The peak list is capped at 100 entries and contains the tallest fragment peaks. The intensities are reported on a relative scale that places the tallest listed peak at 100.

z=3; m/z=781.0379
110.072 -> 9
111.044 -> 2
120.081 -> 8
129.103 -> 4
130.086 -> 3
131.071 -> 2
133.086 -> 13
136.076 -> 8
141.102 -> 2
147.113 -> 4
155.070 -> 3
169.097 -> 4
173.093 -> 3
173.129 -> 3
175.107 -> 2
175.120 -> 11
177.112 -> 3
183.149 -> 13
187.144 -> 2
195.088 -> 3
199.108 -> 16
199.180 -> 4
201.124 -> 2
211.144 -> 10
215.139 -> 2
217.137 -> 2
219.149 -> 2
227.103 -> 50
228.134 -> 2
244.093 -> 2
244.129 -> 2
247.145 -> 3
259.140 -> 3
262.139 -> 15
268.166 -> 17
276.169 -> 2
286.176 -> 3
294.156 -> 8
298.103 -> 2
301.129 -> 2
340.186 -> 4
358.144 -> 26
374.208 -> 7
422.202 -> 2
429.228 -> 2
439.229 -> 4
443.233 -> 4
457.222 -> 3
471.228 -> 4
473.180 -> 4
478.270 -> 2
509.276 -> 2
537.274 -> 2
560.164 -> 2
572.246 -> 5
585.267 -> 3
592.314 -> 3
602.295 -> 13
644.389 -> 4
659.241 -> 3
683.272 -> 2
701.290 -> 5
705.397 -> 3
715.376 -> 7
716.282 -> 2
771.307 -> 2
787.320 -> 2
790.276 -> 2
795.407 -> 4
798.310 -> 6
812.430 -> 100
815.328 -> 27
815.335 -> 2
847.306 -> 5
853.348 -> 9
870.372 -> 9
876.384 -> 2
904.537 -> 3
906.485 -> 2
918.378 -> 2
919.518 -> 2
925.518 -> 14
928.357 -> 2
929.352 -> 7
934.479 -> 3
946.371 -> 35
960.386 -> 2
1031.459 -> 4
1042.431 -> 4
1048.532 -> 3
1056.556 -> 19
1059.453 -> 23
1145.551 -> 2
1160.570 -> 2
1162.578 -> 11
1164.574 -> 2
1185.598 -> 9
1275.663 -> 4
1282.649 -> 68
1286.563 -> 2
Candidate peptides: {"VGHYDENMLPEMLPIYYTR": 0.99}
Elemental formula: C106H157N25O31S2
Share of listed intensity explained: 70%
Backbone bonds with an ion: 16 of 18
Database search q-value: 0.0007
Interpreted peaks: y1 at 175.120 | y2 at 276.169 | y3 at 439.229 | y4 at 602.295 | y5 at 715.376 | y6 at 812.430 | y7 at 925.518 | y8 at 1056.556 | y9 at 1185.598 | y10 at 1282.649 | b3 at 294.156 | b4 at 457.222 | b5 at 572.246 | b6 at 701.290 | b7 at 815.335 | b8 at 946.371 | b9 at 1059.453 | y2-17 at 259.140 | y3-17 at 422.202 | y4-17 at 585.267 | y6-17 at 795.407 | b6-18 at 683.272 | b7-17 at 798.310 | b8-18 at 928.357 | b8-17 at 929.352 | b9-17 at 1042.431 | a2 at 129.103 | a4 at 429.228 | a8 at 918.378 | a9 at 1031.459 | int(LP-28) at 183.149 | int(GH) at 195.088 | int(PE-28) at 199.108 | int(LP) at 211.144 | int(PE) at 227.103 | int(EN) at 244.093 | int(HY) at 301.129 | int(LPE) at 340.186 | int(PEM) at 358.144 | int(PIY) at 374.208 | int(MLPE) at 471.228 | int(GHYD) at 473.180 | int(PIYY) at 537.274 | imm(H) at 110.072 | imm(Y) at 136.076

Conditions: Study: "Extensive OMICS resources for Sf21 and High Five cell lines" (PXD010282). The study's record names Spodoptera frugiperda and Trichoplusia ni. Recorded for this sample: strain: Sf21; material: cells; extract: tryptic peptides, high pH reversed-phase prefractionated; method: MaxQuant Andromeda peak list, HCD FTMS. The protein sample was treated with trypsin for digestion. These are deconvoluted peaks, so an ion of higher charge, the precursor included, can appear at its 1+ m/z.